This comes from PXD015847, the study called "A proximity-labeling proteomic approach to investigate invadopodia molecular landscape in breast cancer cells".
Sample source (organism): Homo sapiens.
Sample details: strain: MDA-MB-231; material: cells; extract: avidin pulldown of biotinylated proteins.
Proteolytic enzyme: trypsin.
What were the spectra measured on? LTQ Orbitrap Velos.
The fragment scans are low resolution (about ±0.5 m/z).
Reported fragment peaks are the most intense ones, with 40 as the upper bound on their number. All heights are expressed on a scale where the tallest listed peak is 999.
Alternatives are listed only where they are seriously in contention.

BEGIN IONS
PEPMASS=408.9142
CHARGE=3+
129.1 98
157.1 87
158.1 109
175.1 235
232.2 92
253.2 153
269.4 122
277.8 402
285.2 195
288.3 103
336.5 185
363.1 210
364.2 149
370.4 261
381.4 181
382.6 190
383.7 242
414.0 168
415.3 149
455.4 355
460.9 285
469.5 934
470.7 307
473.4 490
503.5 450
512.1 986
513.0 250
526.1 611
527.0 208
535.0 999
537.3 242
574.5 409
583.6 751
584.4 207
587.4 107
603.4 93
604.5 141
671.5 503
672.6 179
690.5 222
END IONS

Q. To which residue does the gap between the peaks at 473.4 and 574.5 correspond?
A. Between the peaks lies a gap of 101.1, matching threonine (T), for which the residue mass is 101.0.

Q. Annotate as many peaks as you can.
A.
535.0 y9^2
469.5 b8^2
526.1 b9^2
671.5 y6
473.4 y4
574.5 y5
277.8 b4^2
455.4 y4-H2O
370.4 a3
537.3 b4-NH3
175.1 y1
285.2 b2
336.5 y6^2
672.6 y6 M+1
158.1 y1-NH3
288.3 y2

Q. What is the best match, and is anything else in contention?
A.
1. RQLRPTGQLR [99%]

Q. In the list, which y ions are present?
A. y1, y2, y4, y5, y6 and y9.

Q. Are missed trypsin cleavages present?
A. 1 found, after R1.

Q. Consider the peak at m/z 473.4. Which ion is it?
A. m/z 473.4 is assigned as y4, that is, the last 4 residues (GQLR), charge 1+.